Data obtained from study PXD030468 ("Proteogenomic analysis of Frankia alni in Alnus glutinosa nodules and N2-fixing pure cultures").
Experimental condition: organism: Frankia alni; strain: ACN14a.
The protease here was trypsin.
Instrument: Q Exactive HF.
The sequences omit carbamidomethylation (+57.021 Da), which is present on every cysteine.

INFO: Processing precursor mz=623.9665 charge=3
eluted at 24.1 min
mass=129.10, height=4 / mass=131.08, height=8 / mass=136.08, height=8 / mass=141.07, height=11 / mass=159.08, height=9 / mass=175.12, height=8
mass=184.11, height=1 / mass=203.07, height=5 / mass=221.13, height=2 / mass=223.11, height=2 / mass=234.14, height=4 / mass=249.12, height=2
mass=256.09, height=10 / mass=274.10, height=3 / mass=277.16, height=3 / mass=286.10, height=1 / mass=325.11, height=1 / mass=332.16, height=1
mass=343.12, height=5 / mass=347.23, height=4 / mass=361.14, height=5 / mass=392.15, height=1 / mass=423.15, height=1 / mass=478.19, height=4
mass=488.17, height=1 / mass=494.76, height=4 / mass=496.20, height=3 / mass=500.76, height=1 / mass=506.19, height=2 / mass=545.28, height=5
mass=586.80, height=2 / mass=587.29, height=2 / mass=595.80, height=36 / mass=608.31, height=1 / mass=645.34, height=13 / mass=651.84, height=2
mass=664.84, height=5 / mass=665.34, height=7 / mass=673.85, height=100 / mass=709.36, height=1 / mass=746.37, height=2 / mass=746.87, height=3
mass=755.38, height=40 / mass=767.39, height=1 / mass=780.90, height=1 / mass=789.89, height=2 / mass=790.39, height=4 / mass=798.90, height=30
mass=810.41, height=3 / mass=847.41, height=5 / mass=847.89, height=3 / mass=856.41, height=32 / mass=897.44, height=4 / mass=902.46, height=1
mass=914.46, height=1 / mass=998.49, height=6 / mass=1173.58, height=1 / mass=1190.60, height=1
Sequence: GTDSYGVTTGFGATSHRR, probability 0.99
Chemical formula: C78H120N26O28 | Monoisotopic mass: 1868.8765 Da
Matched peaks: 175.12 [y1 +R], 494.76 [y9(2+)], 545.28 [y10(2+) +T], 1190.60 [y11 +T], 595.80 [y11(2+)], 645.34 [y12(2+) +V], 673.85 [y13(2+) +G], 755.38 [y14(2+) +Y], 798.90 [y15(2+) +S], 856.41 [y16(2+) +D], 159.08 [b2 +GT], 274.10 [b3 +D], 361.14 [b4 +S], 767.39 [y7-17], 914.46 [y8-17], 1173.58 [y11-17], 586.80 [y11-18(2+)], 587.29 [y11-17(2+)], 664.84 [y13-18(2+)], 665.34 [y13-17(2+)], 746.37 [y14-18(2+)], 746.87 [y14-17(2+)], 789.89 [y15-18(2+)], 790.39 [y15-17(2+)], 847.41 [y16-18(2+)], 847.89 [y16-17(2+)], 141.07 [b2-18], 256.09 [b3-18], 343.12 [b4-18], 506.19 [b5-18], 131.08 [a2], 203.07 [internal DS], 423.15 [internal DSYG], 136.08 [imm. Y]